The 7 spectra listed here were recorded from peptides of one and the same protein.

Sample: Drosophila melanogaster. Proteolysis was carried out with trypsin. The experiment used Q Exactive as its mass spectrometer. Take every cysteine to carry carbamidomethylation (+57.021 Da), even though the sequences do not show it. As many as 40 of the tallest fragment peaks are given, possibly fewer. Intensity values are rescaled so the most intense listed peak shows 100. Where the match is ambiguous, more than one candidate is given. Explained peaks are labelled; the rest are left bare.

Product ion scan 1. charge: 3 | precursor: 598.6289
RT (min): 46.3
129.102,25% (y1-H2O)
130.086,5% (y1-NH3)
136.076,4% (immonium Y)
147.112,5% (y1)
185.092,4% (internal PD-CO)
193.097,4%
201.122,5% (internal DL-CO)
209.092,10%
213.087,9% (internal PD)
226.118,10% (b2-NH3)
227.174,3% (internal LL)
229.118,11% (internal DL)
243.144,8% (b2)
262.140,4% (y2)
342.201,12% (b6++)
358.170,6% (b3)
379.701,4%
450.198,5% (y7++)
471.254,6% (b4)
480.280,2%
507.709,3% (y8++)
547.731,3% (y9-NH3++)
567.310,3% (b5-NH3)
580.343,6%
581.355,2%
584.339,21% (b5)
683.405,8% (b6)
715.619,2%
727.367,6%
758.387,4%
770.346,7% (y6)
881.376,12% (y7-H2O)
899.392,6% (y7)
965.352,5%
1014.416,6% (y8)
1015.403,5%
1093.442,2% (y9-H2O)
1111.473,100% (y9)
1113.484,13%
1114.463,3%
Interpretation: NKDLLVPDEGCKYDK - high

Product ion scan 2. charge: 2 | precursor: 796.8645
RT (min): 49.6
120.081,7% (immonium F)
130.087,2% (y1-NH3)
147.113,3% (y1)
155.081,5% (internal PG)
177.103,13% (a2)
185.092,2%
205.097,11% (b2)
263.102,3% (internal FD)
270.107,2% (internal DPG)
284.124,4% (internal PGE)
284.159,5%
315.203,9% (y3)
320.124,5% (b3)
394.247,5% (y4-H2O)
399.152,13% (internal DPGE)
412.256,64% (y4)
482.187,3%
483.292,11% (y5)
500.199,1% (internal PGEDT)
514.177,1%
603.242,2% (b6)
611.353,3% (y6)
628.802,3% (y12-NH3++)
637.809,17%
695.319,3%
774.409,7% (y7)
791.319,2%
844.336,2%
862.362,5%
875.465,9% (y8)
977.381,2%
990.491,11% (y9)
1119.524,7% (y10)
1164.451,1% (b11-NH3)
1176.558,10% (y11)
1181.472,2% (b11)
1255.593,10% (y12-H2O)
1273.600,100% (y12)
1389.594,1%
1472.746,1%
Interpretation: GFDPGEDTYQAPPAK - high

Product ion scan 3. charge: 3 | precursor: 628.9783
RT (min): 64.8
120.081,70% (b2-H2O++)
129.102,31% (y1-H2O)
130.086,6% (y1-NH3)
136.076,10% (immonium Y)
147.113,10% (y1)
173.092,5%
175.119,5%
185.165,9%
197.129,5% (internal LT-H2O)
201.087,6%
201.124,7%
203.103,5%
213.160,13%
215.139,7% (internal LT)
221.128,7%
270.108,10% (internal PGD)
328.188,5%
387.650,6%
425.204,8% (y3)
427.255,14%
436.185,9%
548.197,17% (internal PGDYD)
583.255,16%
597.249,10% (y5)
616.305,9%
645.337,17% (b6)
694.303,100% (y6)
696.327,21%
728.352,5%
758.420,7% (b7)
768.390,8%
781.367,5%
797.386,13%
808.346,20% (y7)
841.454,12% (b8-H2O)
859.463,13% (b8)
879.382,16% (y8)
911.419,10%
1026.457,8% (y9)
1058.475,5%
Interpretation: KQGM[Oxidation]LALTFANPGDYDK - high

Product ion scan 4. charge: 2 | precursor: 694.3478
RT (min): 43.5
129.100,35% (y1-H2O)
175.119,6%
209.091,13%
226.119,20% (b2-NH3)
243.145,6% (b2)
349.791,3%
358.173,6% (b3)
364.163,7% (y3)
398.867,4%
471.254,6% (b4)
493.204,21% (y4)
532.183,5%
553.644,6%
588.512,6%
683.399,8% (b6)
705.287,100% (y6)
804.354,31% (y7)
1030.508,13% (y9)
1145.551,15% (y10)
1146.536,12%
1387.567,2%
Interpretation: NKDLLVPDEGCK - high

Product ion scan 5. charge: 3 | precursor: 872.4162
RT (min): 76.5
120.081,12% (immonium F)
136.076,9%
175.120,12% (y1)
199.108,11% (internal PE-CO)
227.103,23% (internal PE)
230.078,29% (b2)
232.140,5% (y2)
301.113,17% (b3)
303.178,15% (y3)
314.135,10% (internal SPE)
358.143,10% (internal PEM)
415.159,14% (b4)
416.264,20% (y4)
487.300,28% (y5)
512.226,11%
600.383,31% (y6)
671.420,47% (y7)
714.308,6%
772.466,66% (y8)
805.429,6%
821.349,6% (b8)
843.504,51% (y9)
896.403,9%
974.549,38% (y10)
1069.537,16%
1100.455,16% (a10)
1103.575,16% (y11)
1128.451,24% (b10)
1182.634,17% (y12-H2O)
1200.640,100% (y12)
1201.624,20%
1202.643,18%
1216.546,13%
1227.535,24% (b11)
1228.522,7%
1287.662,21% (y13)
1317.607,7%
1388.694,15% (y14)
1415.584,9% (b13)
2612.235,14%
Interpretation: NDANPATHCFVTSPEMATALAIAGR - high

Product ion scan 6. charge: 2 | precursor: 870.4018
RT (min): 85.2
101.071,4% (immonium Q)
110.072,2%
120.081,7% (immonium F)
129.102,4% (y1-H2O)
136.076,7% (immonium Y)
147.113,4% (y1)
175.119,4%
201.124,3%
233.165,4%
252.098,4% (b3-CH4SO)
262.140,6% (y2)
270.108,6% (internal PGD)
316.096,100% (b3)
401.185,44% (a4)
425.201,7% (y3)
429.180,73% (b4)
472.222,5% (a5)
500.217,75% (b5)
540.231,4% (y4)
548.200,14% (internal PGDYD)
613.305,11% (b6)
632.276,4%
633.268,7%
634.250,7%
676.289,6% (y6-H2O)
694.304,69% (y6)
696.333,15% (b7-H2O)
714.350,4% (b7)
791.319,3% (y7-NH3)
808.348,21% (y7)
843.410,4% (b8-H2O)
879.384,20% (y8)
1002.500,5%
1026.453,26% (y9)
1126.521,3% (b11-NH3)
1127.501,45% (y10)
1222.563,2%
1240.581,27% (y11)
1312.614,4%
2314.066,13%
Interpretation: [Gln->pyro-Glu]-QGM[Oxidation]LALTFANPGDYDK - high

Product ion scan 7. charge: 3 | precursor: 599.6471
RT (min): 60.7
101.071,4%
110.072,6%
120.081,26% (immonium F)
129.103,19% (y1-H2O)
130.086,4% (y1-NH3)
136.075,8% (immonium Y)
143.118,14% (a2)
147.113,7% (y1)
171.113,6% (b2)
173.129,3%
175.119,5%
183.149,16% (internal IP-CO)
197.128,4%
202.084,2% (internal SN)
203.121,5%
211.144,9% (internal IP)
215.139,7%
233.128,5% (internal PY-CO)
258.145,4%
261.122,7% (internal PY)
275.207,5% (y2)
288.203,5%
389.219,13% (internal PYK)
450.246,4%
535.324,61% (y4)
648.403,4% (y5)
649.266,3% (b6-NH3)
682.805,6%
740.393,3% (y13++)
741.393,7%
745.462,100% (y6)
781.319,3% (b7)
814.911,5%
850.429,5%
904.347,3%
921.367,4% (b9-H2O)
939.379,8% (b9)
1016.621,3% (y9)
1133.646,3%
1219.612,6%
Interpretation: VAM[Oxidation]SNFDTGIPLPYKK - high

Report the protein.
Aconitate hydratase, mitochondrial (mAcon2, Q8T4D6).

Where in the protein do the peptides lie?
VAMSNFDTGIPLPYKK (30-45), NKDLLVPDEGCK (320-331), NKDLLVPDEGCKYDK (320-334), NDANPATHCFVTSPEMATALAIAGR (478-502), GFDPGEDTYQAPPAK (534-548), KQGMLALTFANPGDYDK (699-715), QGMLALTFANPGDYDK (700-715).

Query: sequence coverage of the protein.
88 of 783 residues, which is 11%.